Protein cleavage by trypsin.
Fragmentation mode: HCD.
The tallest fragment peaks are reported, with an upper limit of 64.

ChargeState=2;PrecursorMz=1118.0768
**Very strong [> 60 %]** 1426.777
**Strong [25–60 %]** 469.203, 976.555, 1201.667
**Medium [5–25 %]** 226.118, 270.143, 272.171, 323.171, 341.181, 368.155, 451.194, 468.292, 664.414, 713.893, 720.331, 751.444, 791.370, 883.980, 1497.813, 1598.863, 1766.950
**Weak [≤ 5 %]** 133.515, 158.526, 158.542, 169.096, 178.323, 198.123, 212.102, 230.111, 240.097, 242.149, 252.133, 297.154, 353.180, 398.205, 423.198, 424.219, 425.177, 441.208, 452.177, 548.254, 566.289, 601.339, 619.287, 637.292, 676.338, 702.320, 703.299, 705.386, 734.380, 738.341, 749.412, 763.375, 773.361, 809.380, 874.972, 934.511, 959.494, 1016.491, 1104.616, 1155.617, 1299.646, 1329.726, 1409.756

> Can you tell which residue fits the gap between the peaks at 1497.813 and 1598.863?
It works out to 101.050, which fits threonine (T) (residue mass 101.048).

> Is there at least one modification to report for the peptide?
Yes, namely cyclisation to pyroglutamate on the N-terminus.

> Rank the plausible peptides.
{"[Gln->pyro-Glu]-QQQTPATAPQPQPGASPVPVPR": 0.99}

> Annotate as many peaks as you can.
y14+ = 1426.78, y12+ = 1201.67, b4+ = 469.20, y10+ = 976.56, y18++ = 883.98, y15+ = 1497.81, b8-H2O+ = 791.37, y2+ = 272.17, y4+ = 468.29, b7-H2O+ = 720.33, PQP internal = 323.17, b3+ = 368.16, y16+ = 1598.86, y18+ = 1766.95, PQ internal = 226.12, b4-H2O+ = 451.19, y14++ = 713.89, y6+ = 664.41, y7+ = 751.44, TPA internal = 270.14, PATA internal = 341.18, TPA-H2O internal = 252.13, b6+ = 637.29, y18-H2O++ = 874.97, y15++ = 749.41, PATAPQ internal = 566.29, b7+ = 738.34, a4+ = 441.21, b2+ = 240.10, y14-NH3++ = 705.39, a2+ = 212.10, b8+ = 809.38, y13+ = 1329.73, PA internal = 169.10, APQ internal = 297.15, y19++ = 934.51, y14-NH3+ = 1409.76, b6-H2O+ = 619.29, y11+ = 1104.62, y12++ = 601.34, b4-NH3+ = 452.18, QT internal = 230.11, QTPA internal = 398.21, PQ-CO internal = 198.12

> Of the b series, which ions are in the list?
b2, b3, b4, b6, b7 and b8.

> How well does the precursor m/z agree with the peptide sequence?
A theoretical m/z of 1118.0795 puts the error at -2.4 ppm.

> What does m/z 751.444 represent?
m/z 751.444, ion y7+, the last 7 residues (SPVPVPR), charge 1+.